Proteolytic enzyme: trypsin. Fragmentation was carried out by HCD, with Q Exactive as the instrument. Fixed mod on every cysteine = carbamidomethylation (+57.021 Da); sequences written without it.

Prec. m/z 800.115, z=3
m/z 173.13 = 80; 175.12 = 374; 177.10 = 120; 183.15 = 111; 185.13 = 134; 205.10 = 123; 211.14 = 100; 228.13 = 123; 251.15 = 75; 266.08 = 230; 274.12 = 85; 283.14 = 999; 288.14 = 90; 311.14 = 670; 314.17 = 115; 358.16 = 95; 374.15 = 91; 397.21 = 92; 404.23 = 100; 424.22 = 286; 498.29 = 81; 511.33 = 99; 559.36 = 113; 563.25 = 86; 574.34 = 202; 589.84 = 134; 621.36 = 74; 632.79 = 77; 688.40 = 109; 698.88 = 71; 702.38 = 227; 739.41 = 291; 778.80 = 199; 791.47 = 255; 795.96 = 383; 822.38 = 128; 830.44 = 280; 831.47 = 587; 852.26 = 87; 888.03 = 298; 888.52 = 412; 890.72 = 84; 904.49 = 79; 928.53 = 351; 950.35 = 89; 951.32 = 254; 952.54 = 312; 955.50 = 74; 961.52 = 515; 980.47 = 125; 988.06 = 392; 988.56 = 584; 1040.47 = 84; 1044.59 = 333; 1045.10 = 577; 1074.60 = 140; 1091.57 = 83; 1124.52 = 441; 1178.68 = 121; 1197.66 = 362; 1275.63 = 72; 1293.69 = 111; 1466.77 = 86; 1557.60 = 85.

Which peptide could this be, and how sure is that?
FYLAELALALDHLHGLGIIYR - 99%

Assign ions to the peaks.
y1 (175.12) | internal LA (185.13) | internal GLG (228.13) | internal HL (251.15) | a2 (283.14) | b2 (311.14) | internal LAE (314.17) | b3 (424.22) | y10 2+ (589.84) | y5 (621.36) | y13 2+ (739.41) | y7 (791.47) | y14 2+ (795.96) | y15 2+ (831.47) | y16 2+ (888.03) | y16 2+ isotope (888.52) | y8 (928.53) | y17 2+ (952.54) | y18 2+ (988.06) | y18 2+ isotope (988.56) | y19 2+ (1044.59) | y19 2+ isotope (1045.10) | y10 (1178.68) | y11 (1293.69)

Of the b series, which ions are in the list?
b2 and b3.